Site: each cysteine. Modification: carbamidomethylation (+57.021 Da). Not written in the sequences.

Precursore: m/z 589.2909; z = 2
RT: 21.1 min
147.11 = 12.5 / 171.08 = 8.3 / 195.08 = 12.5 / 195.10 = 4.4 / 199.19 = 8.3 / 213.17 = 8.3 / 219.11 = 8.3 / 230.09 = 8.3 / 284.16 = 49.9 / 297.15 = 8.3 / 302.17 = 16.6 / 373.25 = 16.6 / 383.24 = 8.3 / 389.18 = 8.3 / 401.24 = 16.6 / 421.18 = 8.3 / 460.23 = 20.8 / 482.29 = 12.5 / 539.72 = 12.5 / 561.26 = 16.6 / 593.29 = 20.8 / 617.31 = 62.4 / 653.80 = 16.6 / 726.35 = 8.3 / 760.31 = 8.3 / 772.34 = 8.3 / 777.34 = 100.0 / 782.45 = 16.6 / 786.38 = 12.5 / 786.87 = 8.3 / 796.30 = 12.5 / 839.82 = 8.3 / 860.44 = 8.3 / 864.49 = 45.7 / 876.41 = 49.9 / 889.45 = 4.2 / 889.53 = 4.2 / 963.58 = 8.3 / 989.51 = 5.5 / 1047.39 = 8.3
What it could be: {"STLVCPVCNK": "99%"}
Modified residues: only the fixed ones | Share of listed intensity explained: 52% | Cleavages seen: 5 of 9 | Neutral mass: 1176.567 Da
Explained peaks: y1 (147.11) | b3-H2O (284.16) | b3 (302.17) | a4 (373.25) | b4 (401.24) | b5 (561.26) | y5 (617.31) | y6-NH3 (760.31) | y6 (777.34) | y7 (876.41) | y8 (989.51)

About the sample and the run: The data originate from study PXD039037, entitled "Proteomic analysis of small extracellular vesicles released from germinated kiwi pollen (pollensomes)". The sample was sourced from Actinidia chinensis. Recorded for this sample: material: extracellular vesicles from pollen; treatment: germinated pollen; medium: germination medium (10% sucrose, boric acid, calcium nitrate). The digest was prepared with trypsin. Instrument | TripleTOF 6600.